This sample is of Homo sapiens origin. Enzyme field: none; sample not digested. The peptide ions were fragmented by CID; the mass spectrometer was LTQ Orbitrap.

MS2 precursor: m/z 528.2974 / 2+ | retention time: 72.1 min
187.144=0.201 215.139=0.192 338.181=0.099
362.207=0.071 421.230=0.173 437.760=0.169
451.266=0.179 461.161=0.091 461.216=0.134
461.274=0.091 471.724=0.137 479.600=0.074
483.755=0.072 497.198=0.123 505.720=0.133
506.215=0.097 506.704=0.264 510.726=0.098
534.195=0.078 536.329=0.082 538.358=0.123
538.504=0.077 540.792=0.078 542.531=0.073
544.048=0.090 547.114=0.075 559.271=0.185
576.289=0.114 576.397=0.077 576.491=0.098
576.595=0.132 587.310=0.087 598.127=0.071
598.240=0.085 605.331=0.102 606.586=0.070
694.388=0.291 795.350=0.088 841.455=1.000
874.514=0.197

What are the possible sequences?
1) TLFGSVIRY (very high)

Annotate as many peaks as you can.
  338.181 y2
  451.266 y3
  694.388 y6
  841.455 y7
  421.230 y7 2+
  215.139 b2
  362.207 b3
  605.331 b6
  874.514 b8
  437.760 b8 2+
  187.144 a2

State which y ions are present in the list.
y2, y3, y6 and y7.